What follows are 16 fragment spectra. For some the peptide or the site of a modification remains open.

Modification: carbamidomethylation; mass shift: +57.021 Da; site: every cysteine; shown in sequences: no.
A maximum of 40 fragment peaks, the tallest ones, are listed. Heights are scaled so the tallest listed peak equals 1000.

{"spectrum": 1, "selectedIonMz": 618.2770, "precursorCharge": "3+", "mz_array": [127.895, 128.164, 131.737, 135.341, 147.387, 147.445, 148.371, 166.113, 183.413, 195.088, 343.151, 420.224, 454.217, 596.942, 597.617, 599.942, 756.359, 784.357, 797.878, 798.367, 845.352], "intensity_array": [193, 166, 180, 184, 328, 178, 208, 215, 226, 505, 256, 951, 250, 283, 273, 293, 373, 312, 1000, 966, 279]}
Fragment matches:
195.088	b(2)
756.359	y(12) 2+
596.942	precursor-CH4SO 3+
166.113	y(2) 2+
Peptide matches: {"GHM[Oxidation]NYLQQSMSNDRR": "low"}

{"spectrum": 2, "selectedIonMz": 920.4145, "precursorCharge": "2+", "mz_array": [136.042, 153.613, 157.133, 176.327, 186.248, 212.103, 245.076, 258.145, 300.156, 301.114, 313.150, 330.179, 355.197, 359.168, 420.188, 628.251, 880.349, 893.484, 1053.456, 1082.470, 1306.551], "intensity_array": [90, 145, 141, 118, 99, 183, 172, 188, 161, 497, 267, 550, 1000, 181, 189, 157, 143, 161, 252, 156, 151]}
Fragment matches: -
Peptide matches: unknown

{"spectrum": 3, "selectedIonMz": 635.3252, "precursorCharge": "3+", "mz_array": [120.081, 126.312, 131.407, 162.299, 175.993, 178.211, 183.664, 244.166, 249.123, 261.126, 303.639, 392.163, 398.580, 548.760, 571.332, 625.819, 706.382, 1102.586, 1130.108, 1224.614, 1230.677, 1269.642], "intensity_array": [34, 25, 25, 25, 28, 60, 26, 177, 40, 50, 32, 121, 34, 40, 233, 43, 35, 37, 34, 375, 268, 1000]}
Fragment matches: -
Peptide matches: unassigned

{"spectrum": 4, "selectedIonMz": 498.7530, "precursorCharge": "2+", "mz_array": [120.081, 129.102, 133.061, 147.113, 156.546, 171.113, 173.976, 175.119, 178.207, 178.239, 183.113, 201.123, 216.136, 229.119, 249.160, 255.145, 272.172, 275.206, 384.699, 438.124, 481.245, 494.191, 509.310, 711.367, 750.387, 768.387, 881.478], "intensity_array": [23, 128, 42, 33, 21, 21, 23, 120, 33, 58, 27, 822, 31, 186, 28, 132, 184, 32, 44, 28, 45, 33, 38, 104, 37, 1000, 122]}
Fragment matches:
768.387	y(7)
201.123	a(2)
229.119	b(2)
129.102	y(1)-H2O
881.478	y(8)
711.367	y(6)
384.699	y(7) 2+
509.310	y(4)
750.387	y(7)-H2O
147.113	y(1)
275.206	y(2)
216.136	internal SK
120.081	imm. F
171.113	internal LG
Peptide matches: {"DLGSDFSKK": "fairly high"}
Formula: C43H69N11O16 | Calculated mass: 995.4924 Da

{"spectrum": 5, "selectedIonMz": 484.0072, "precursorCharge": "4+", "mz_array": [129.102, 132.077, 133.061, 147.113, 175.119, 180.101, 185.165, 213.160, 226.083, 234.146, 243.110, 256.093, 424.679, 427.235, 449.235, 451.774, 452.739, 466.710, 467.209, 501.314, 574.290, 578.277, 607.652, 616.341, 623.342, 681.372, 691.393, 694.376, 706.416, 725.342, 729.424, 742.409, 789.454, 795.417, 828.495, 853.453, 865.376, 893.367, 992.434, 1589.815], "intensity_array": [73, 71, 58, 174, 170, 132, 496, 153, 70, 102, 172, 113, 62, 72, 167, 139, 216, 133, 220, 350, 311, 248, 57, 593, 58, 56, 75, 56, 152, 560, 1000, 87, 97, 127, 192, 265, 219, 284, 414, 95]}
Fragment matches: -
Peptide matches: not identified

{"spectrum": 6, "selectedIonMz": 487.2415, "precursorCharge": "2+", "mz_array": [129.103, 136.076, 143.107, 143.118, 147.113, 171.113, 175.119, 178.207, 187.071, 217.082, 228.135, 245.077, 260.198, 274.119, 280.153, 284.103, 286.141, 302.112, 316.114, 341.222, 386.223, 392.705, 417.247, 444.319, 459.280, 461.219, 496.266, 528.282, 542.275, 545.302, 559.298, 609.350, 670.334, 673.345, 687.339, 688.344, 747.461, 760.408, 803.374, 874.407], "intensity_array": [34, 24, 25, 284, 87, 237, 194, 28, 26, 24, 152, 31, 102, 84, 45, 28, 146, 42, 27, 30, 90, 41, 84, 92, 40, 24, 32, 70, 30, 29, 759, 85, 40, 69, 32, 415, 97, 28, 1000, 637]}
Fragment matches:
803.374	y(6)
559.298	y(4)
874.407	y(7)
688.344	y(5)
143.118	a(2)
171.113	b(2)
175.119	y(1)
286.141	b(3)
280.153	y(4) 2+
670.334	y(5)-H2O
245.077	internal DE
542.275	y(4)-NH3
316.114	internal ADE
187.071	internal AD
217.082	internal DE-CO
Peptide matches: {"VADEPTWR": "fairly high"}
Formula: C43H64N12O14 | Calculated mass: 972.4665 Da

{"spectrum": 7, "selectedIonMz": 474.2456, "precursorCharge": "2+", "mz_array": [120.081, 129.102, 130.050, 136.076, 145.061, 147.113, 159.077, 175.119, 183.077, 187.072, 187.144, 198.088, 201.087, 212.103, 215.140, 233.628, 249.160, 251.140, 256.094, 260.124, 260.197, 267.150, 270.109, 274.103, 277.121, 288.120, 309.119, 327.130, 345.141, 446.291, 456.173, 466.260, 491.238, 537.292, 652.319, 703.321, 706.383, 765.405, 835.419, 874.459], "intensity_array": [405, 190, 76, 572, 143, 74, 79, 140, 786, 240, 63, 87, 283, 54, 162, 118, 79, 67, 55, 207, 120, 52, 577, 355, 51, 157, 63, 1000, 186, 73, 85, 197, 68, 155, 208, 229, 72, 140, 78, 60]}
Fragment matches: -
Peptide matches: unassigned

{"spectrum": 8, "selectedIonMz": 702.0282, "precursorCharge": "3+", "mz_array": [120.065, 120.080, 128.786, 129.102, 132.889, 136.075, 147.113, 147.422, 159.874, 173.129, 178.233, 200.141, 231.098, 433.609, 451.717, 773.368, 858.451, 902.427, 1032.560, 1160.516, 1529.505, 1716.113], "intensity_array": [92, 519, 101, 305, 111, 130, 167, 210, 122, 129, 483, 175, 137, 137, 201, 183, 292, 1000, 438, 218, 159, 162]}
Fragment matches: -
Peptide matches: none found

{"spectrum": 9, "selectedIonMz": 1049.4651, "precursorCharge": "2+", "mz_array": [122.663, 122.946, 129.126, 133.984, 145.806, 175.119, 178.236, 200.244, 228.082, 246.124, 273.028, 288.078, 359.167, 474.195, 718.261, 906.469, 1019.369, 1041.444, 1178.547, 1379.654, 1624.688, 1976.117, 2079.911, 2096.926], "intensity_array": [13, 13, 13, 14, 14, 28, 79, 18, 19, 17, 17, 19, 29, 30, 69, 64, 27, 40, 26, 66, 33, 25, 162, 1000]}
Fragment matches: -
Peptide matches: unknown

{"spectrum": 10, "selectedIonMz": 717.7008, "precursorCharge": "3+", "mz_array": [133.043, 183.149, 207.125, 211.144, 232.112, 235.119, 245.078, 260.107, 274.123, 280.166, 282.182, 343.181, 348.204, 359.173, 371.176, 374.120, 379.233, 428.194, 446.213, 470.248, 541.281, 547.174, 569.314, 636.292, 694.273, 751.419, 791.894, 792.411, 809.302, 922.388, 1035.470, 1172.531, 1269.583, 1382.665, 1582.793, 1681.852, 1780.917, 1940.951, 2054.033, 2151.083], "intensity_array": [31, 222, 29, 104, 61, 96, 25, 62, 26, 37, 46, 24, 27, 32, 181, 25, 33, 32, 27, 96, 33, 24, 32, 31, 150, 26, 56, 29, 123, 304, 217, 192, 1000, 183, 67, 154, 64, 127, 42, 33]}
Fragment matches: -
Peptide matches: none found

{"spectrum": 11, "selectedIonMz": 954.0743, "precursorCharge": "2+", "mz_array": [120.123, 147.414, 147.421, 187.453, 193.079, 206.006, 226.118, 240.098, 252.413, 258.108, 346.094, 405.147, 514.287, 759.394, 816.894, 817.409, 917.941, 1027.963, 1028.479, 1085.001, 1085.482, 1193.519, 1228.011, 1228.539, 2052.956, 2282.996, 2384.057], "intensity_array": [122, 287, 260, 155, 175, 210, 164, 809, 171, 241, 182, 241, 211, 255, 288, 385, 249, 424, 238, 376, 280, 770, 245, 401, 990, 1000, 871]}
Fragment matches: -
Peptide matches: not identified

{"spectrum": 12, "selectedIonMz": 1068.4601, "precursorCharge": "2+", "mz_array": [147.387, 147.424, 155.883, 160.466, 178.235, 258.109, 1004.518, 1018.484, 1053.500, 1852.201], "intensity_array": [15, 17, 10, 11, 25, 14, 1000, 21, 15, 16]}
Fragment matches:
1053.500	b(9)
Peptide matches: {"[Gln->pyro-Glu]-QIVESERNNDAESEM[Oxidation]ETR": "low"}

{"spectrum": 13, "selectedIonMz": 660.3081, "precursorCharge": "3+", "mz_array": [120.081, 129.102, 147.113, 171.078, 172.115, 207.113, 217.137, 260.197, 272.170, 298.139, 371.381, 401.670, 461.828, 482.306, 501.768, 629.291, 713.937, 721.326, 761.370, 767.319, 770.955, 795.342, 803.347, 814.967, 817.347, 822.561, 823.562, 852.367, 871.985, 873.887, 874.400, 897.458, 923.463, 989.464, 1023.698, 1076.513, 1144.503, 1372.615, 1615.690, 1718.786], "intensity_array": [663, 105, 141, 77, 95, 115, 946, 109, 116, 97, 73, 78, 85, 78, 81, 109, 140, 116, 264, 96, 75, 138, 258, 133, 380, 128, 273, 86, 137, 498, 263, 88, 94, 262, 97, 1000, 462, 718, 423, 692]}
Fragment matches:
1372.615	b(12)
873.887	b(15) 2+
1144.503	b(10)
1615.690	b(14)-H2O
817.347	b(14) 2+
629.291	b(6)
Peptide matches: {"RNVSDGRDEDLDCTLLT": "medium"}

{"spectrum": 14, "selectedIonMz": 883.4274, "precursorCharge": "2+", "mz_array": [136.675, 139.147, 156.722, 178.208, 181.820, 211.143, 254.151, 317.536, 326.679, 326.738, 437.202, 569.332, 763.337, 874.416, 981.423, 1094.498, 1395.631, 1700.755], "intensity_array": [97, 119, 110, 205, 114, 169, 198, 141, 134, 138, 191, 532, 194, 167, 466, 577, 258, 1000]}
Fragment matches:
1094.498	y(10)
981.423	y(9)
1395.631	y(13)
254.151	b(3)-H2O
763.337	y(7)
874.416	precursor-H2O 2+
Peptide matches: {"GLTVDSVLSMSDDELGK": "fairly high"}
Formula: C73H124N18O30S | Calculated mass: 1764.8451 Da

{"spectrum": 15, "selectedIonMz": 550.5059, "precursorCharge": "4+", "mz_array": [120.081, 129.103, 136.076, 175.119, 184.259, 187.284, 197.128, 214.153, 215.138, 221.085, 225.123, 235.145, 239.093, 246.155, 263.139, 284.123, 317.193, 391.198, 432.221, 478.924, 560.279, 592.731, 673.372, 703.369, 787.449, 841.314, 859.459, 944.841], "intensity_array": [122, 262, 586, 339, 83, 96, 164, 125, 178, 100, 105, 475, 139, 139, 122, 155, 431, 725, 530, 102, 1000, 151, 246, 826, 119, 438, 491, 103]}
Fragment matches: -
Peptide matches: no confident match

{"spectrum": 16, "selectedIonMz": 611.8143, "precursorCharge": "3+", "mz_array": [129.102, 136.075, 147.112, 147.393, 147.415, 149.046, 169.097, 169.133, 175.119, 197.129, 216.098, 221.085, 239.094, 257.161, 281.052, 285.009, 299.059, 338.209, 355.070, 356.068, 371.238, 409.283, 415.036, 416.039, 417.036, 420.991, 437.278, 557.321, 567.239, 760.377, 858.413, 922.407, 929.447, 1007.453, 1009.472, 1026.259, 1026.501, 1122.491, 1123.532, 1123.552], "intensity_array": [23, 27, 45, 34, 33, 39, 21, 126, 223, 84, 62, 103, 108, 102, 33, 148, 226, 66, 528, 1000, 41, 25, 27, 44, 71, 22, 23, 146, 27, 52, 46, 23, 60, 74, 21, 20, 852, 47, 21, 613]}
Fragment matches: -
Peptide matches: no confident match

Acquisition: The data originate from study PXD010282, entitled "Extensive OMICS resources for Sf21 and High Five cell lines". The study's record names Spodoptera frugiperda and Trichoplusia ni. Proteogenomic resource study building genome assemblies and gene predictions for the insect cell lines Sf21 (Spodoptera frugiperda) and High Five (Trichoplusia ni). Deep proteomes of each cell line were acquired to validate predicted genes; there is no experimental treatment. The digestion used trypsin. Multiply charged fragments may be listed at their singly charged m/z, since the data were charge-deconvoluted.